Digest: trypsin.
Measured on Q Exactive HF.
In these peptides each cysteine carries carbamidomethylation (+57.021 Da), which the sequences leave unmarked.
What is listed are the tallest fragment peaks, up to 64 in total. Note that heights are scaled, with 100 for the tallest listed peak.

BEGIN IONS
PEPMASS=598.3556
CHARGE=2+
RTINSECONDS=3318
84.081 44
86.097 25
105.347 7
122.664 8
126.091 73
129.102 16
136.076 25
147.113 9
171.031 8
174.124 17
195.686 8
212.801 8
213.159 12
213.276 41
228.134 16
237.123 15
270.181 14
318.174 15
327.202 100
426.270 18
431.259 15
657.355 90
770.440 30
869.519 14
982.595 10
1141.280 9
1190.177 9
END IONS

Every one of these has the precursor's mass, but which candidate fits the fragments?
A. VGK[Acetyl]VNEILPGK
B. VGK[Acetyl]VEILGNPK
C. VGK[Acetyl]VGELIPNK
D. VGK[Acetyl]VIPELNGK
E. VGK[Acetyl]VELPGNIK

D, peptide VGK[Acetyl]VIPELNGK. Matched fragment ions of the b and y series: 5 for A, 5 for B, 5 for C, 9 for D and 6 for E.

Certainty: 0.99
Annotation: 84.081 -> immonium K-NH3, 86.097 -> immonium L/I, 126.091 -> immonium K(ac)-NH3, 129.102 -> a2+, 147.113 -> y1+, 213.159 -> int VI, 228.134 -> int GK[Acetyl], 270.181 -> b5++, 318.174 -> y3+, 327.202 -> b3+, 426.270 -> b4+, 431.259 -> y4+, 657.355 -> y6+, 770.440 -> y7+, 869.519 -> y8+